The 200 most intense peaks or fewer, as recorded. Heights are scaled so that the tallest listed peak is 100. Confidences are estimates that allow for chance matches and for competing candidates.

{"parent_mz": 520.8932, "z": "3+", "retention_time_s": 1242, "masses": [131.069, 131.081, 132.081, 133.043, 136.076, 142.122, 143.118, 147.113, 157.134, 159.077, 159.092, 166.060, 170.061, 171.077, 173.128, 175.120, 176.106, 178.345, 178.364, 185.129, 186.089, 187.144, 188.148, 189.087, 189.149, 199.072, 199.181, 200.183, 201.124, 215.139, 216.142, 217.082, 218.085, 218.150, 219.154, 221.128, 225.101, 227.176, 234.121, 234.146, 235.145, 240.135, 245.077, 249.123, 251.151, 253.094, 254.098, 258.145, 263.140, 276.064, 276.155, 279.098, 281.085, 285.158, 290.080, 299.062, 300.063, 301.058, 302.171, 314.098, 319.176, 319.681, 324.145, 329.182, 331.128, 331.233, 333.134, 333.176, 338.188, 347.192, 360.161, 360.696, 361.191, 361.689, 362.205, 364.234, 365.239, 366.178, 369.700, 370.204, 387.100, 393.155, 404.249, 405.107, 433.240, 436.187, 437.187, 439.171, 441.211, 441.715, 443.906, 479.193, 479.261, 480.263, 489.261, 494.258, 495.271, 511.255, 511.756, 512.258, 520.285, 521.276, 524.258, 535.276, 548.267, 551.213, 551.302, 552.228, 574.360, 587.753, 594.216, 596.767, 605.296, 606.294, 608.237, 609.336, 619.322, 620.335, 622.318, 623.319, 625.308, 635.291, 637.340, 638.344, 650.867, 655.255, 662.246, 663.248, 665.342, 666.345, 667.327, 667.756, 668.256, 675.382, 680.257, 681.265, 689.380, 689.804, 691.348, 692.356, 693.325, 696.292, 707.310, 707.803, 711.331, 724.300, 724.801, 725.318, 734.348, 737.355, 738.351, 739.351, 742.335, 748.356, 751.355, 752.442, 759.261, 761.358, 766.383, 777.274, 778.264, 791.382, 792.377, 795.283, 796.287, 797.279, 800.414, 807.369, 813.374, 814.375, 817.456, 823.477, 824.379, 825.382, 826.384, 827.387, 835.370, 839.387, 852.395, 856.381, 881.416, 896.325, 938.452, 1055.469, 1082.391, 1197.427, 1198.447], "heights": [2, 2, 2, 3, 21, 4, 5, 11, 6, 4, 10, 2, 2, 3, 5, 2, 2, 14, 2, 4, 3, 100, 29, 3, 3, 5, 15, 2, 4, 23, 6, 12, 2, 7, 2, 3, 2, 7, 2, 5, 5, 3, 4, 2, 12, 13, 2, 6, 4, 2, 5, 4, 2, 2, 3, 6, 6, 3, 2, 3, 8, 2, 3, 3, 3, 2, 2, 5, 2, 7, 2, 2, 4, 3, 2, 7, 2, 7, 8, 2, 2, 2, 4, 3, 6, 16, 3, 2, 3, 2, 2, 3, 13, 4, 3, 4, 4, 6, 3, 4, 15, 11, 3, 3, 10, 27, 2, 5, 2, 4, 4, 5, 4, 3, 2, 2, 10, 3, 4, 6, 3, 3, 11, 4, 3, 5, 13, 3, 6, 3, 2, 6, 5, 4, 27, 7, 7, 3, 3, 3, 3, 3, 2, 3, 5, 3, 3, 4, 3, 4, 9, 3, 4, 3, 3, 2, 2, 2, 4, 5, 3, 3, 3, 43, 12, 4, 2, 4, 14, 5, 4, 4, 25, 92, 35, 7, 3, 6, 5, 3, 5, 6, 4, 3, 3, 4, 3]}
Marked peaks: 133.043: Imm-C(cam); 147.113: y1; 159.092: Imm-W; 199.181: a2; 200.183: a2 13C; 227.176: b2; 240.135: b4^2+; 258.145: y2-18; 276.155: y2; 333.176: b5^2+; 364.234: b3; 365.239: b3 13C; 366.178: int. LHD; 387.100: int. EDC[+57.0215]-18; 405.107: int. EDC[+57.0215]; 436.187: y3; 437.187: y3 13C; 439.171: int. HDW; 441.211: b7^2+; 441.715: b7^2+ 13C; 479.261: b4; 480.263: b4 13C; 551.213: y4; 662.246: y5-18; 663.248: y5-18 13C; 665.342: b5; 666.345: b5 13C; 667.756: y10^2+; 668.256: y10^2+ 13C; 680.257: y5; 681.265: y5 13C; 724.300: y11^2+; 724.801: y11^2+ 13C; 766.383: b6; 777.274: y6-18; 778.264: y6-17; 795.283: y6; 796.287: y6 13C; 881.416: b7; 896.325: y7; 1197.427: y9
Candidates:
  ILHDWTDEDC[+57.0215]EK | high
Molecular formula: C66H97N17O25S
Calculated monoisotopic mass: 1559.6562 Da
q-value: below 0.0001
Species: Arabidopsis thaliana
Precursor neutral mass: 1559.658 Da
Order not fixed by the main ion series: none
Looks chimeric with: LAWHDAGTYDAQSK, 3+, precursor 521.58. Ions: 185.129: b2; 234.146: y2; 362.205: y3; 433.240: y4; 548.267: y5; 711.331: y6; 751.355: b7; 852.395: b8; 1055.469: y10

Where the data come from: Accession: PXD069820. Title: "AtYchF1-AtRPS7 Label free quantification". Source species: Arabidopsis thaliana. Sample details: material: whole seedlings; time: 11 days old. The enzyme used for digestion was trypsin. Which instrument and fragmentation? Orbitrap Fusion Lumos and HCD.